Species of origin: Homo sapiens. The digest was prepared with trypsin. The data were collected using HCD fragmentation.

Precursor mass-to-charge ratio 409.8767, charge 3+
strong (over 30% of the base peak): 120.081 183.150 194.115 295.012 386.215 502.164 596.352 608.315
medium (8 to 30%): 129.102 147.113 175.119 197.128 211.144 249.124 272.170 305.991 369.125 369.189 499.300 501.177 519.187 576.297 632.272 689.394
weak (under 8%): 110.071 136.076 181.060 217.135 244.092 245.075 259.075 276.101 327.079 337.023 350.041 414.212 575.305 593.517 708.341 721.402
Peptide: QM[+15.9949]QDIPINPR
Chance of being right: 0.99
Modified residues: oxidation on M2 | Formula: C51H86N16O17S | Calculated monoisotopic mass: 1226.6078 Da | Intensity explained: 50% | Bonds covered: 7 of 9 | Precursor neutral mass: 1226.608 Da | Residues whose order the peaks leave open: Q1-M2, Q3-D4
Assigned peaks:
- 596.352: y5
- 183.150: int IP-CO
- 386.215: y3
- 502.164: b4-NH3
- 501.177: b4-H2O
- 499.300: y4
- 211.144: int IP
- 519.187: b4
- 175.119: y1
- 632.272: b5
- 272.170: y2
- 369.189: y3-NH3
- 244.092: int QD
- 276.101: b2
- 259.075: b2-NH3